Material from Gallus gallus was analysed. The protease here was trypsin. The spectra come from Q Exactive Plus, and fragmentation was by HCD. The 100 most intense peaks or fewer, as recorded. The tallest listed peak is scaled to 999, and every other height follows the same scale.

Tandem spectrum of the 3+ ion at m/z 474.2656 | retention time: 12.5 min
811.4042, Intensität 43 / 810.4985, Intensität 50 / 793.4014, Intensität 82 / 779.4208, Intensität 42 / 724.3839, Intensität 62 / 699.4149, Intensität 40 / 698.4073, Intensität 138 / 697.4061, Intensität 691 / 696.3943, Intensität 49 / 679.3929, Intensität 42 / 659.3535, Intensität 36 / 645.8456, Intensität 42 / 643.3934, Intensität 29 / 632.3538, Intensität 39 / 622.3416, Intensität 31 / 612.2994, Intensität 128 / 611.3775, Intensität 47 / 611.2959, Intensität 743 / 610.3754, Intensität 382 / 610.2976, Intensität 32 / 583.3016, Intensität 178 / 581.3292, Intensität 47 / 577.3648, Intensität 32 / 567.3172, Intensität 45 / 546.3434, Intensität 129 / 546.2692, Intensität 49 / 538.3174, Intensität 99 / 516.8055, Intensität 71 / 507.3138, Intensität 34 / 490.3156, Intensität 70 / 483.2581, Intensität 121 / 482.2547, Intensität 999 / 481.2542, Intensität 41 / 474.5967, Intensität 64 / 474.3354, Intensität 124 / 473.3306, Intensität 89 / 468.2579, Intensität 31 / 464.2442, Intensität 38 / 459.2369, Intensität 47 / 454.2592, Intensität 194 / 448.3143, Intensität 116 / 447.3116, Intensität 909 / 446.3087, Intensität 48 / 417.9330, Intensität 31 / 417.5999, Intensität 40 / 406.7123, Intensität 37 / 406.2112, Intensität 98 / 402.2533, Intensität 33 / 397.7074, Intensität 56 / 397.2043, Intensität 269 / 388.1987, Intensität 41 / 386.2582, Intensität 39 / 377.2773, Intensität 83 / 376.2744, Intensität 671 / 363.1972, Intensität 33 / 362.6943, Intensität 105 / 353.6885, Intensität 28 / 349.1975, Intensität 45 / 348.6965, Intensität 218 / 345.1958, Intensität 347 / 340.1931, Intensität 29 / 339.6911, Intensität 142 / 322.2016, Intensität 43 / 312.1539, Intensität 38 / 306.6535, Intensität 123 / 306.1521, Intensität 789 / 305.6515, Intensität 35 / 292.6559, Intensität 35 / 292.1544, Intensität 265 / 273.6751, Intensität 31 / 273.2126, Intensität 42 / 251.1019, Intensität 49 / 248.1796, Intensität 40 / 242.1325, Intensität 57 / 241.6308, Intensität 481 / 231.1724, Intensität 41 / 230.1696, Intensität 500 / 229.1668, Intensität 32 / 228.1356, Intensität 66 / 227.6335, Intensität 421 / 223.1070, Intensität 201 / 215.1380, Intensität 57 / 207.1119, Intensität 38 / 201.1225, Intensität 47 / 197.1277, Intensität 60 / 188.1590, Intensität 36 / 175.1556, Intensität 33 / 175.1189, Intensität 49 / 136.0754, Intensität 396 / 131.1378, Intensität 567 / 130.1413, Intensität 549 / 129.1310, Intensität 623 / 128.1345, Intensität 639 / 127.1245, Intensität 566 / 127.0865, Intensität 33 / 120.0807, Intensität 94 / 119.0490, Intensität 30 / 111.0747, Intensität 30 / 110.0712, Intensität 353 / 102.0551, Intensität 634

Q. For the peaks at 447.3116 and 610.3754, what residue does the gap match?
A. That is a gap of 163.0638, so it matches tyrosine (Y) (residue mass 163.0633).

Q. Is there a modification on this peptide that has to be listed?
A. Yes; a TMT 6/10/11-plex tag on the N-terminus and a TMT 6/10/11-plex tag on K8.

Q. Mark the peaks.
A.
102.0551  E immonium
110.0712  H immonium
111.0747  H immonium 13C
127.1245  reporter
128.1345  reporter
129.1310  reporter
130.1413  reporter
131.1378  reporter
136.0754  Y immonium
201.1225  internal-IS
223.1070  internal-SY-CO
230.1696  tag ion
231.1724  tag ion 13C
241.6308  b2^2+
242.1325  b2^2+ 13C
251.1019  internal-SY
306.1521  b3^2+
306.6535  b3^2+ 13C
345.1958  b1
353.6885  b4-H2O^2+
362.6943  b4^2+
363.1972  b4^2+ 13C
376.2744  y1
377.2773  y1 13C
397.2043  b5-H2O^2+
397.7074  b5-H2O^2+ 13C
406.2112  b5^2+
406.7123  b5^2+ 13C
447.3116  y2
448.3143  y2 13C
454.2592  a2
464.2442  b2-H2O
468.2579  parent-H2O^3+
482.2547  b2
483.2581  b2 13C
583.3016  a3
610.3754  y3
611.2959  b3
611.3775  y3 13C
612.2994  b3 13C
679.3929  y4-H2O
697.4061  y4
698.4073  y4 13C
699.4149  y4 13C2
724.3839  b4
793.4014  b5-H2O

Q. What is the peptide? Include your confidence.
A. (tmt)-DHEISYAK(tmt)
Chance of being right: 99%